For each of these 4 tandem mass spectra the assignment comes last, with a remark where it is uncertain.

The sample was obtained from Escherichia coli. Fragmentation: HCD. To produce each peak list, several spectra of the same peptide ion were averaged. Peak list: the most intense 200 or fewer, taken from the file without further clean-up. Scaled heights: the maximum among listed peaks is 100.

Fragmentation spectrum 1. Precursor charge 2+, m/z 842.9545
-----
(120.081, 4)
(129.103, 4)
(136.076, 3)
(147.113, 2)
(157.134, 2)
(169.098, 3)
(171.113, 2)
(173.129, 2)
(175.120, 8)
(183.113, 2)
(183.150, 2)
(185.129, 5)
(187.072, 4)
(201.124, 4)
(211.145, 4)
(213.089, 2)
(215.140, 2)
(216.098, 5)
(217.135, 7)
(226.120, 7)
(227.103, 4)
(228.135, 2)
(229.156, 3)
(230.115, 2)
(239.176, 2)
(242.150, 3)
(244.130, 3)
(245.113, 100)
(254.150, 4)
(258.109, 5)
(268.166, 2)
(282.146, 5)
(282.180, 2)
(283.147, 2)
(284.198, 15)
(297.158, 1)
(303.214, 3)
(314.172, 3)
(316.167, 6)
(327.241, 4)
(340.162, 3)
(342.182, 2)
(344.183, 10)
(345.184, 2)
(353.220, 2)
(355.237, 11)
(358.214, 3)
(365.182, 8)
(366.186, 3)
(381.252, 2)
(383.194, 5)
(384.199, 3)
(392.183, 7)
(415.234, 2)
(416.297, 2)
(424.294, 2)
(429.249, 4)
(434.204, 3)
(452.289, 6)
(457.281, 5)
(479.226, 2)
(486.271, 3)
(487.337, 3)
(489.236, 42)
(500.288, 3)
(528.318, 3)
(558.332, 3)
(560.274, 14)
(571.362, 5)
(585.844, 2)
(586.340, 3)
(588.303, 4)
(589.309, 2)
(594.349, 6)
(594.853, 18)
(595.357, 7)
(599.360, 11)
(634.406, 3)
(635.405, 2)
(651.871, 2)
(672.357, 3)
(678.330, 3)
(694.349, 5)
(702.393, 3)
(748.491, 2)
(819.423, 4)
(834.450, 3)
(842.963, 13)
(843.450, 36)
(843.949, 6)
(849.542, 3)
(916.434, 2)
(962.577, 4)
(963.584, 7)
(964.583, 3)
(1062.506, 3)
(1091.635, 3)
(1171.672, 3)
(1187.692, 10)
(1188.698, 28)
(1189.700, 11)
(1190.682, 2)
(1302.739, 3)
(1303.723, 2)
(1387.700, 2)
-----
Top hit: Q[Gln->pyro-Glu]AVTNPQN[Deamidated]TLFAIKR
Certainty: very strong, 99%
Interpreted peaks: 175.120 (y1), 303.214 (y2), 416.297 (y3), 487.337 (y4), 634.406 (y5), 963.584 (y8), 1091.635 (y9), 1188.698 (y10), 594.853 (y10^2+), 1302.739 (y11), 651.871 (y11^2+), 702.393 (y12^2+), 282.146 (b3), 383.194 (b4), 1171.672 (y10-NH3), 585.844 (y10-H2O^2+), 586.340 (y10-NH3^2+), 365.182 (b4-H2O), 479.226 (b5-H2O), 254.150 (a3), 834.450 (precursor-NH3^2+), 842.963 (precursor^2+), 340.162 (NPQ internal), 120.081 (Imm-F), 283.147 (b3 M+1), 366.186 (b4-H2O M+1), 384.199 (b4 M+1), 595.357 (y10^2+ M+1), 635.405 (y5 M+1), 964.583 (y8 M+1), 1189.700 (y10 M+1), 1303.723 (y11 M+1)

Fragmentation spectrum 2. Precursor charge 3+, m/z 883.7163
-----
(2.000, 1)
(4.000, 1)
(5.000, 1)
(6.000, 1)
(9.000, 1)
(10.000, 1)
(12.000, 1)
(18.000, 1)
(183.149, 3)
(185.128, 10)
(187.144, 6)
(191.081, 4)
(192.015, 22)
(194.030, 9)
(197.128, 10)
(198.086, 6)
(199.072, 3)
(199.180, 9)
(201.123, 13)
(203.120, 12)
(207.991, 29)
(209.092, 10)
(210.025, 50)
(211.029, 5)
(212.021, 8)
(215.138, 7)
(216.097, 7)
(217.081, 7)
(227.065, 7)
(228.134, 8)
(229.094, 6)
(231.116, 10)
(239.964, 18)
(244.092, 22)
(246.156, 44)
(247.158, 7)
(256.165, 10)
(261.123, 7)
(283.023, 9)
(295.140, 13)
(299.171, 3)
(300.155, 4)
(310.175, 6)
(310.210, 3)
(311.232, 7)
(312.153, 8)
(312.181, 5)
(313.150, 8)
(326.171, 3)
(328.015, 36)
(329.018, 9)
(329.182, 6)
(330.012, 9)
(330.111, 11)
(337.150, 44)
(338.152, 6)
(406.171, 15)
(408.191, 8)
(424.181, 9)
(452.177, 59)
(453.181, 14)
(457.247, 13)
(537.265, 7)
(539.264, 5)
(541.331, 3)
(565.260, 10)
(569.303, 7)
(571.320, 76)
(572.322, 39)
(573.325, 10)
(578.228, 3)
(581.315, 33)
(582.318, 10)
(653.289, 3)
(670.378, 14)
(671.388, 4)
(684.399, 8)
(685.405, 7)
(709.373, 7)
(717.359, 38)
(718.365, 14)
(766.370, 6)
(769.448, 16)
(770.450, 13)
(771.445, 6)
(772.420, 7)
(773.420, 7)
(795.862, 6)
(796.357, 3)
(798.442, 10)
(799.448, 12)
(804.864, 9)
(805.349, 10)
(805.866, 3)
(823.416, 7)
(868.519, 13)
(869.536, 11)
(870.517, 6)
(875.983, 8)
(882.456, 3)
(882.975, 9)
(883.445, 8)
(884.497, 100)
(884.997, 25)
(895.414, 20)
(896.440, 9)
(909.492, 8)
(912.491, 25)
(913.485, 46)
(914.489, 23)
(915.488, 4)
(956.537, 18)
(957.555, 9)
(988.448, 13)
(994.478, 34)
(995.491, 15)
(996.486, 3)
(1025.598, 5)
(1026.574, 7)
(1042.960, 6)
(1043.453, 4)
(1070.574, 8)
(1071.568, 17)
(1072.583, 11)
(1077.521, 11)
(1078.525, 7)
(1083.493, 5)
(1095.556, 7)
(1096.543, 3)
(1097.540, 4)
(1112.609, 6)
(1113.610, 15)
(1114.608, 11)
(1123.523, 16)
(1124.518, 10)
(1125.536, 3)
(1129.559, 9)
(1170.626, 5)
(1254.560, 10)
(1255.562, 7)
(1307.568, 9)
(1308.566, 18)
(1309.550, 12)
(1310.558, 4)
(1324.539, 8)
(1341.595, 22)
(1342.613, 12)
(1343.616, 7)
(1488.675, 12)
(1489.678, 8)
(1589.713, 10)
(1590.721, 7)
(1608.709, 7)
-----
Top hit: Q[Gln->pyro-Glu]PQ[Deamidated]DIDTMFTFSMEGNNQPTAHR
Certainty: moderate, 70%
Also possible: Q[Gln->pyro-Glu]PQDIDTMFTFSMEGN[Deamidated]NQPTAHR - very weak, 25%
Interpreted peaks, taking the likeliest candidate: 312.181 (y2), 581.315 (y5), 709.373 (y6), 823.416 (y7), 994.478 (y9), 1123.523 (y10), 1254.560 (y11), 1341.595 (y12), 1488.675 (y13), 1589.713 (y14), 209.092 (b2), 191.081 (b2-H2O), 582.318 (y5 M+1), 995.491 (y9 M+1), 996.486 (y9 M+2), 1124.518 (y10 M+1), 1125.536 (y10 M+2), 1255.562 (y11 M+1), 1342.613 (y12 M+1), 1343.616 (y12 M+2), 1489.678 (y13 M+1), 1590.721 (y14 M+1)

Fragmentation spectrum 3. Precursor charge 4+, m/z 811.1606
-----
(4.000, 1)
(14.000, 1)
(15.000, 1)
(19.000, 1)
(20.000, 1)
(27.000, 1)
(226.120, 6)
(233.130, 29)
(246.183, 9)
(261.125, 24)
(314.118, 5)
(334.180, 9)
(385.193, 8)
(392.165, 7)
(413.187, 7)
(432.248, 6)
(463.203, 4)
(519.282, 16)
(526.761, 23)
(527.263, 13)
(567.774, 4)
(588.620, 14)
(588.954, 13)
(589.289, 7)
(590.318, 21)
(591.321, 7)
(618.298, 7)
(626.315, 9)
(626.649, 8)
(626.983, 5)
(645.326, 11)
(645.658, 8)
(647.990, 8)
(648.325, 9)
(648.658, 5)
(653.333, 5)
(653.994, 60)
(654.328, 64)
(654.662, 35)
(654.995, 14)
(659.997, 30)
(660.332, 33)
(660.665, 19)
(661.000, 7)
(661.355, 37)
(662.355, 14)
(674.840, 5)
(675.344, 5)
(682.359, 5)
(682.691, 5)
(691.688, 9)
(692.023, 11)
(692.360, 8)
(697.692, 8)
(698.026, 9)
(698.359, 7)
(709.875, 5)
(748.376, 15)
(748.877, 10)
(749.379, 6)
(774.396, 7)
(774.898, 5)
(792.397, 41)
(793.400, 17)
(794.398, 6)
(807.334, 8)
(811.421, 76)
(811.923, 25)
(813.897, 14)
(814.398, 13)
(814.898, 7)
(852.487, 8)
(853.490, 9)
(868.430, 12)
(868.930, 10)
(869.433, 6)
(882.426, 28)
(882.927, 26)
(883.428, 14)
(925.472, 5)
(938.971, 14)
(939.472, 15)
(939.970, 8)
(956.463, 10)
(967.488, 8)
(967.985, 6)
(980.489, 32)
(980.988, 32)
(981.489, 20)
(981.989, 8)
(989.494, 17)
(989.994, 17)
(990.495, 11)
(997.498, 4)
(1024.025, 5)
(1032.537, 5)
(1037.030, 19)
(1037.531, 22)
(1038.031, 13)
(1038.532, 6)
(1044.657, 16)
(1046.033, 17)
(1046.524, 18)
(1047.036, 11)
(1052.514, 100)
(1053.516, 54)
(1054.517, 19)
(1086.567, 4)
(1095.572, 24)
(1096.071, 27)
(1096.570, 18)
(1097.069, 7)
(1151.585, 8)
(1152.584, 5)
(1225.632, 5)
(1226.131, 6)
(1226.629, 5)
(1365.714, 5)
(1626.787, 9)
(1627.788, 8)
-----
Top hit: Q[Gln->pyro-Glu]MAVEIGREHTLFMHLTLVPYMAASGEVK
Certainty: very strong, 99%
Interpreted peaks: 246.183 (y2), 432.248 (y4), 519.282 (y5), 590.318 (y6), 661.355 (y7), 792.397 (y8), 1052.514 (y10), 526.761 (y10^2+), 1151.585 (y11), 1365.714 (y13), 314.118 (b3), 413.187 (b4), 567.774 (b10^2+), 618.298 (b11^2+), 674.840 (b12^2+), 748.376 (b13^2+), 1626.787 (b14), 813.897 (b14^2+), 882.426 (b15^2+), 588.620 (b15^3+), 938.971 (b16^2+), 626.315 (b16^3+), 989.494 (b17^2+), 659.997 (b17^3+), 1046.033 (b18^2+), 697.692 (b18^3+), 1095.572 (b19^2+), 1225.632 (b21^2+), 1037.030 (b18-H2O^2+), 1086.567 (b19-H2O^2+), 385.193 (a4), 233.130 (PY-CO internal), 261.125 (PY internal), 392.165 (PYM internal), 463.203 (PYMA internal), 527.263 (y10^2+ M+1), 588.954 (b15^3+ M+1), 589.289 (b15^3+ M+2), 591.321 (y6 M+1), 626.649 (b16^3+ M+1), 626.983 (b16^3+ M+2), 660.332 (b17^3+ M+1), 660.665 (b17^3+ M+2), 661.000 (b17^3+ M+3), 662.355 (y7 M+1), 675.344 (b12^2+ M+1), 698.026 (b18^3+ M+1), 698.359 (b18^3+ M+2), 748.877 (b13^2+ M+1), 749.379 (b13^2+ M+2), 793.400 (y8 M+1), 794.398 (y8 M+2), 814.398 (b14^2+ M+1), 814.898 (b14^2+ M+2), 882.927 (b15^2+ M+1), 883.428 (b15^2+ M+2), 939.472 (b16^2+ M+1), 939.970 (b16^2+ M+2), 989.994 (b17^2+ M+1), 990.495 (b17^2+ M+2), 1037.531 (b18-H2O^2+ M+1), 1038.031 (b18-H2O^2+ M+2), 1038.532 (b18-H2O^2+ M+3), 1046.524 (b18^2+ M+1), 1047.036 (b18^2+ M+2), 1053.516 (y10 M+1), 1054.517 (y10 M+2), 1096.071 (b19^2+ M+1), 1096.570 (b19^2+ M+2), 1097.069 (b19^2+ M+3), 1152.584 (y11 M+1), 1226.131 (b21^2+ M+1), 1226.629 (b21^2+ M+2), 1627.788 (b14 M+1)

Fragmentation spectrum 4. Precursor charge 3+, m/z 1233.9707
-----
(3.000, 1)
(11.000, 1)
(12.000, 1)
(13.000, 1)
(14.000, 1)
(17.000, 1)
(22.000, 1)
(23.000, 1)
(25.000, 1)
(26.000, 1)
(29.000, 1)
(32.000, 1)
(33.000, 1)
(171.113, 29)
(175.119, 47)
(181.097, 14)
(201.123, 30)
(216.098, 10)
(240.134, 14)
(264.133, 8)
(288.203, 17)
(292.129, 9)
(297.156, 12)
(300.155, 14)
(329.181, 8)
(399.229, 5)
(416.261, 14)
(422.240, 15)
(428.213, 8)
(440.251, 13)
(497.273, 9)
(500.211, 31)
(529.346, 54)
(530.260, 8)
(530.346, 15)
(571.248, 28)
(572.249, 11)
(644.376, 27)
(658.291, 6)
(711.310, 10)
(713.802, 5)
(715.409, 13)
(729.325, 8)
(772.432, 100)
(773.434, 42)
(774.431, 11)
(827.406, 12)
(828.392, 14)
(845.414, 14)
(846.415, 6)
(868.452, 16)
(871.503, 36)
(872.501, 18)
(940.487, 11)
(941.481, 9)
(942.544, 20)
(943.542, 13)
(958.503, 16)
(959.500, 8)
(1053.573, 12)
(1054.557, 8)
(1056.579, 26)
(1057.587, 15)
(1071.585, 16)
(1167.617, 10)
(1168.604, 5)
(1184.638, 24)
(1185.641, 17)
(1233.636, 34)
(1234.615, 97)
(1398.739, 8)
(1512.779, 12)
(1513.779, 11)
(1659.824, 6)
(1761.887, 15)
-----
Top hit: QYGPAASAVILPQLTSQN[Deamidated]VTFDNVQNAVGADLQIR
Certainty: weak, 55%
Also possible: QYGPAASAVILPQLTSQNVTFDN[Deamidated]VQNAVGADLQIR - weak, 40%
Interpreted peaks, taking the likeliest candidate: 175.119 (y1), 288.203 (y2), 416.261 (y3), 529.346 (y4), 644.376 (y5), 715.409 (y6), 772.432 (y7), 871.503 (y8), 942.544 (y9), 1056.579 (y10), 1184.638 (y11), 1512.779 (y14), 292.129 (b2), 845.414 (b9), 958.503 (b10), 1071.585 (b11), 1167.617 (y11-NH3), 500.211 (b5-NH3), 571.248 (b6-NH3), 729.325 (b8-NH3), 827.406 (b9-H2O), 828.392 (b9-NH3), 940.487 (b10-H2O), 1053.573 (b11-H2O), 1054.557 (b11-NH3), 264.133 (a2), 171.113 (AV internal), 201.123 (VT internal), 216.098 (SQ internal), 240.134 (PAA internal), 297.156 (GPAA internal), 300.155 (ADL internal), 329.181 (ASAV internal), 428.213 (ADLQ internal), 440.251 (PQLT internal), 497.273 (PAASAV internal), 530.346 (y4 M+1), 572.249 (b6-NH3 M+1), 773.434 (y7 M+1), 774.431 (y7 M+2), 846.415 (b9 M+1), 872.501 (y8 M+1), 941.481 (b10-H2O M+1), 943.542 (y9 M+1), 959.500 (b10 M+1), 1057.587 (y10 M+1), 1168.604 (y11-NH3 M+1), 1185.641 (y11 M+1), 1513.779 (y14 M+1)